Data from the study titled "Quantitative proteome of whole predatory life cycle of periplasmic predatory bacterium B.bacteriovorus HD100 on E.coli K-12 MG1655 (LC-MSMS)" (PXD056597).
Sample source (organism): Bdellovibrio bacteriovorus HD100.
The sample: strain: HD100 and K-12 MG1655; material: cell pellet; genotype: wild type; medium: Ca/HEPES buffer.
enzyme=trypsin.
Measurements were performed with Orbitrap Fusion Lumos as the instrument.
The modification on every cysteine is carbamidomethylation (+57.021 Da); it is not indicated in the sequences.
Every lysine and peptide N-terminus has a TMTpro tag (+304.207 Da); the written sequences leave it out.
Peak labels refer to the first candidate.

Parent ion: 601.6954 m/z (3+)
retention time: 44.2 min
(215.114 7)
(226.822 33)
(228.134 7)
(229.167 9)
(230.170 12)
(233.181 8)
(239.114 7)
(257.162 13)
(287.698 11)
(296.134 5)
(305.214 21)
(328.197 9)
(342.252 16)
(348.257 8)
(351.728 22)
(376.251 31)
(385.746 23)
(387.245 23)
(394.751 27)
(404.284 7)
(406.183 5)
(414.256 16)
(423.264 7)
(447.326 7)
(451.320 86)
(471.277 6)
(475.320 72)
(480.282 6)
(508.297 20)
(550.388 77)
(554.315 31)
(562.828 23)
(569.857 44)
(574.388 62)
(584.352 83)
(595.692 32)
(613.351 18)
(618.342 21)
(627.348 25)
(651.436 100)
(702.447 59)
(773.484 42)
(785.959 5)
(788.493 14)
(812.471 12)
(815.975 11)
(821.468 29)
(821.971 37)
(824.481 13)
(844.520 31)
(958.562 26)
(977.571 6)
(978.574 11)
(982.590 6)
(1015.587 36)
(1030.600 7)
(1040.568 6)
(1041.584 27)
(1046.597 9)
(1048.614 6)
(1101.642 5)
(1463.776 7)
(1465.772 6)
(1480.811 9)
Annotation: 451.32 -> y1 +K | 550.39 -> y2 +V | 651.44 -> y3 +T | 788.49 -> y4 +H | 394.75 -> y4^2+ | 423.26 -> y5^2+ +G | 480.28 -> y6^2+ +N | 1030.60 -> y7 +A | 1101.64 -> y8 +A | 376.25 -> b1 +A | 475.32 -> b2 +V | 574.39 -> b3 +V | 702.45 -> b4 +Q | 773.48 -> b5 +A | 844.52 -> b6 +A | 958.56 -> b7 +N | 1015.59 -> b8 +G | 627.35 -> b10^2+ +HT | 385.75 -> y4-H2O^2+ | 414.26 -> y5-H2O^2+ | 471.28 -> y6-H2O^2+ | 618.34 -> b10-H2O^2+ | 348.26 -> a1 | 447.33 -> a2 | 595.69 -> p-H2O^3+ | 228.13 -> VQ internal | 239.11 -> HT internal | 296.13 -> GHT internal | 305.21 -> cleaved tag
Interpretation: AVVQAANGHTVK [confident, 99%]
Error: -0.9 ppm | Share of listed intensity explained: 59% | Bonds covered: 11 of 11 | Protein match: Deoxyribose-phosphate aldolase (deoC, Q6MGR8) | Organism: Bdellovibrio bacteriovorus | Observed mass: 1802.064 Da